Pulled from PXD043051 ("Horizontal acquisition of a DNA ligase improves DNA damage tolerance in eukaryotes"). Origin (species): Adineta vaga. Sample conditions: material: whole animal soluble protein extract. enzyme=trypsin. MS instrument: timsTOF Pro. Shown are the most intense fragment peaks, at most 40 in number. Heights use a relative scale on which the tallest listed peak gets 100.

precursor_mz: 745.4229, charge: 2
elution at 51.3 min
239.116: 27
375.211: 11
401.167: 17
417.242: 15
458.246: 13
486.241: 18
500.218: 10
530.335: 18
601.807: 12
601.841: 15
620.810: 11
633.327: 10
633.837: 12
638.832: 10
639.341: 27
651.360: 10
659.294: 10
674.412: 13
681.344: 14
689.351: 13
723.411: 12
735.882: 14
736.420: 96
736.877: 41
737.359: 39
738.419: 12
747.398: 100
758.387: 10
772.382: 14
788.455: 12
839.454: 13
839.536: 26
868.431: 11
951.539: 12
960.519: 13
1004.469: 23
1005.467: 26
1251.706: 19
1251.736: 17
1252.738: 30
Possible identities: {"HTP(+15.99)ADIPIVLVGNK": "35%"}
Identified fragments: y4 (417.242), y5 (530.335), y8 (839.536), y12 (1251.736), b2 (239.116), b9 (960.519), precursor-H2O++ (736.420), internal TP(+15.99)AD (401.167)